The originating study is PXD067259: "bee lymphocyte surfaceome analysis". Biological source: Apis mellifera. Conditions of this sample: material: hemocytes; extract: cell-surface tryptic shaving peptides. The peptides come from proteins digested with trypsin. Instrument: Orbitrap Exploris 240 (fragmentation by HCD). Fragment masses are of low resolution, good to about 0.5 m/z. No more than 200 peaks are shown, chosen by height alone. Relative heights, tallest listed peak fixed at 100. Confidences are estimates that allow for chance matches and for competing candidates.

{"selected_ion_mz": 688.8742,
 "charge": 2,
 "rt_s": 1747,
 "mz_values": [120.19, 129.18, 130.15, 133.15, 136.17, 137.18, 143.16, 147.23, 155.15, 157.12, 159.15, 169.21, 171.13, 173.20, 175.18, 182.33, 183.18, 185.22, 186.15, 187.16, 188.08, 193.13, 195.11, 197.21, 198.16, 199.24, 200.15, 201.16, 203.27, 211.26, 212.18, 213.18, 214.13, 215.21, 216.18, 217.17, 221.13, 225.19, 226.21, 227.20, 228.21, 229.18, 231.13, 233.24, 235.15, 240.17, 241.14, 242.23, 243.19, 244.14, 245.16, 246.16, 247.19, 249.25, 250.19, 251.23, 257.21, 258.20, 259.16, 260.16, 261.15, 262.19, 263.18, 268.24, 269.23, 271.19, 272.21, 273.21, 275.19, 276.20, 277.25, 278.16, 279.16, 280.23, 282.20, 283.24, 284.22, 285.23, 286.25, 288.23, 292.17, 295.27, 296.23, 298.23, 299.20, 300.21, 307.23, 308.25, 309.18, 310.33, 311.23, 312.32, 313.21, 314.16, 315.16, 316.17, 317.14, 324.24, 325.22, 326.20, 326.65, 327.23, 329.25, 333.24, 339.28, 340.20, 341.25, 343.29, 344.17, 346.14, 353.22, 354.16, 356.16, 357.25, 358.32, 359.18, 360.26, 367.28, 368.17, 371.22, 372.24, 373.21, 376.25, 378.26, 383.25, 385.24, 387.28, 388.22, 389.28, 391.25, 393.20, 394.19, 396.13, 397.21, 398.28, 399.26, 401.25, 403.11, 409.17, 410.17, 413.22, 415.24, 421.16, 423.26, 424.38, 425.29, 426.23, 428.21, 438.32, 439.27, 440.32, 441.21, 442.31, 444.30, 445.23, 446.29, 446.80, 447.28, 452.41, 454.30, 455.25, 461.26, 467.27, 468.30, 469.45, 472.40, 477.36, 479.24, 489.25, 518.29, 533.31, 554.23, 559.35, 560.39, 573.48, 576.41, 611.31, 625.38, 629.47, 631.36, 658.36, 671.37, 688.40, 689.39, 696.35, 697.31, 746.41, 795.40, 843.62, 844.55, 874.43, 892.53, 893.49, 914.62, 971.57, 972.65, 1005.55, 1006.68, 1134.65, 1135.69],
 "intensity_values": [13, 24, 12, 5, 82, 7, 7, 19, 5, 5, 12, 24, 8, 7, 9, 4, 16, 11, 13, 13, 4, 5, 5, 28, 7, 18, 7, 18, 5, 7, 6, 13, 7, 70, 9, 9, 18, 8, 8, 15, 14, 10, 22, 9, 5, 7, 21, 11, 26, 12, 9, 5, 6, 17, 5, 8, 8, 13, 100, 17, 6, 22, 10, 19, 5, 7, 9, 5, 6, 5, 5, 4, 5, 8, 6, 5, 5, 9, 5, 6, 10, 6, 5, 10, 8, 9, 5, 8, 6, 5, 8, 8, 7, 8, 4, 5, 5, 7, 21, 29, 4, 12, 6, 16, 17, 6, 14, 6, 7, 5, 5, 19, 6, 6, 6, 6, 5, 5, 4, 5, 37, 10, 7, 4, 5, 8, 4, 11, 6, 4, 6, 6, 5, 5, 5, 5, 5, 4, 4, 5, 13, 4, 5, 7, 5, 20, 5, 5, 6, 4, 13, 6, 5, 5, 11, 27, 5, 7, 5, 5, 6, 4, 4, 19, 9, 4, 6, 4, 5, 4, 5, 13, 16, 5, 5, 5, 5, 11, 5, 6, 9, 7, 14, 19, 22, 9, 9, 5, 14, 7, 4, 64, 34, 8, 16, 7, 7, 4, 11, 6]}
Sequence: EIYGAGQVILADK
Estimated confidence: 99%
Modifications: none; Precursor mass error: -0.6 ppm; Explained intensity: 20%; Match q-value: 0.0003; Protein: C-1-tetrahydrofolate synthase, cytoplasmic (LOC550749, A0A7M7MGT3); Organism: Apis mellifera; Precursor neutral mass: 1375.734 Da; Residues the ladder does not order: E1-I2, G6-Q7
Annotation: 147.23 = y1, 262.19 = y2, 333.24 = y3, 446.29 = y4, 559.35 = y5, 658.36 = y6, 843.62 = y8, 914.62 = y9, 971.57 = y10, 1134.65 = y11, 243.19 = b2, 129.18 = y1-H2O, 225.19 = b2-H2O, 388.22 = b3-H2O, 445.23 = b4-H2O, 215.21 = a2, 378.26 = a3, 136.17 = imm. Y, 560.39 = y5 isotope, 844.55 = y8 isotope, 972.65 = y10 isotope, 1135.69 = y11 isotope